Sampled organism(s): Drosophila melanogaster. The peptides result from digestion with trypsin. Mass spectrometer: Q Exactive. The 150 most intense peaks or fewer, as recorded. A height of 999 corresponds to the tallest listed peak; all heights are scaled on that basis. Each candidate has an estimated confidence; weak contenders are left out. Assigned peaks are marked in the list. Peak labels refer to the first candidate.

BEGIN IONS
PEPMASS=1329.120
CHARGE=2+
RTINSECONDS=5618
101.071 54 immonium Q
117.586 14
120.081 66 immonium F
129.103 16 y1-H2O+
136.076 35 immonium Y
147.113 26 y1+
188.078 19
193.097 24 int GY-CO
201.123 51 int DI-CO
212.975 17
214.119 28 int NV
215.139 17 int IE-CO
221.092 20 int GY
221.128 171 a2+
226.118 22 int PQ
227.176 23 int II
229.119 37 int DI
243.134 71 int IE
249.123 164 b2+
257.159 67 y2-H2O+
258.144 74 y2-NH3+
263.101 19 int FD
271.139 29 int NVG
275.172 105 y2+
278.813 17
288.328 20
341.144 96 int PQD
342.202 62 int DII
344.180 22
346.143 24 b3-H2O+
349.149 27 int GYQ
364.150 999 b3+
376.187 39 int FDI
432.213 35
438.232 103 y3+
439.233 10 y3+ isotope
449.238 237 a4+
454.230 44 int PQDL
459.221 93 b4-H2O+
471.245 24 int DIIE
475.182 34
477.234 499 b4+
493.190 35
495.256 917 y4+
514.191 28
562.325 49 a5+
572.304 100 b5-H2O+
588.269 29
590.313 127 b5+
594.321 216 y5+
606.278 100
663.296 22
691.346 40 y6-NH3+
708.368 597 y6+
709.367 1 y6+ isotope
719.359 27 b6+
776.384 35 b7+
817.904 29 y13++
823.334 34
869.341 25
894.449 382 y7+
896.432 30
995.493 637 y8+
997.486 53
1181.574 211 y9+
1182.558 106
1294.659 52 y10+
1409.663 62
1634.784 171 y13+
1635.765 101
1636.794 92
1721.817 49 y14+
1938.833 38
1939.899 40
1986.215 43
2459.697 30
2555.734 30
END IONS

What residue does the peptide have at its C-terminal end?
Residue: lysine (K).

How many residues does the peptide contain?
22 residues in total.

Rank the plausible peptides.
TFDIIEGC(cam)SPQDLWTWNVGYQK
P(correct): 99%

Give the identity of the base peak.
m/z 364.150 = b3+; the first 3 residues (TFD), charge 1+.

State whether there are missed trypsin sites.
None.

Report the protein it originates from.
MIP05510p (CG12973, Q9VP43), residues 229 to 250.

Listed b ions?
b2, b3, b4, b5, b6 and b7.